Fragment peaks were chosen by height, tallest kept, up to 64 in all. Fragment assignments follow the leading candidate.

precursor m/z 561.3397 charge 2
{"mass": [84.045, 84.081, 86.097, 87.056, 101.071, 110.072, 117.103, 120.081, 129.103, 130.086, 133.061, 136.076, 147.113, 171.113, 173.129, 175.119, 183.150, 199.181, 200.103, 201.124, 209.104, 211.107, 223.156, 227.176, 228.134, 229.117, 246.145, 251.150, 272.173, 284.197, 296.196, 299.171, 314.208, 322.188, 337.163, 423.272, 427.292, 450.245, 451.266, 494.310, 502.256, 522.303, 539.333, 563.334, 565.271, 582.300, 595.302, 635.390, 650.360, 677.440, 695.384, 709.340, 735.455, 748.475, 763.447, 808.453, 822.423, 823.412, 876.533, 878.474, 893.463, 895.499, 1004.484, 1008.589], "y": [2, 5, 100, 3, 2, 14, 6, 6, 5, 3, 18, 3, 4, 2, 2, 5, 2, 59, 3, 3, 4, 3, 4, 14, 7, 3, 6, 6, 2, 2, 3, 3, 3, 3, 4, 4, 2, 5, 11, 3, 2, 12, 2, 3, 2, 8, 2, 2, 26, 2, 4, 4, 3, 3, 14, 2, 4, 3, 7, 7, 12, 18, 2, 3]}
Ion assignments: y1 +N = 133.061 | y2 +L = 246.145 | y5 +HAQ = 582.300 | y6 +L = 695.384 | y8 +SL = 895.499 | y9 +I = 1008.589 | b2 +II = 227.176 | b3 +S = 314.208 | b4 +L = 427.292 | b6 +LH = 677.440 | b7 +A = 748.475 | b8 +Q = 876.533 | y2-H2O = 228.134 | y2-NH3 = 229.117 | y5-NH3 = 565.271 | y8-NH3 = 878.474 | b3-H2O = 296.196 | a2 = 199.181 | int(IS-CO) = 173.129 | int(AQ) = 200.103 | int(IS) = 201.124 | int(HA) = 209.104 | int(LH-CO) = 223.156 | int(LH) = 251.150 | int(LHA) = 322.188 | int(HAQ) = 337.163 | int(LHAQ) = 450.245 | int(SLLH) = 451.266 | imm(Q-NH3) = 84.045 | imm(L/I) = 86.097 | imm(N) = 87.056 | imm(Q) = 101.071 | imm(H) = 110.072
Peptide call: IISLLHAQLN (0.65); else LISLLHAQLN (0.30)
Mass alone cannot separate the I and L versions.
Observed mass: 1120.665 Da

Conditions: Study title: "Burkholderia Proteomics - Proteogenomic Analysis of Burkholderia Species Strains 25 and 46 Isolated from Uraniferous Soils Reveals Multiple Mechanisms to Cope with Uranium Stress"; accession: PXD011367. The material is from Burkholderia sp. H5.7(2011). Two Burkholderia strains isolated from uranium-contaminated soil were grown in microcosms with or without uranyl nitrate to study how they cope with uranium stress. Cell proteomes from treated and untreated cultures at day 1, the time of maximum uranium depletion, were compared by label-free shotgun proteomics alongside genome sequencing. Conditions of this sample: strain: SRS-46; genome: SAMN08567954; material: cells; treatment: untreated (no uranium); dose: 0 µM uranium; time: 1 day; medium: 4 M medium with 0.04% yeast extract. The digestion used trypsin. Source instrument: Q Exactive.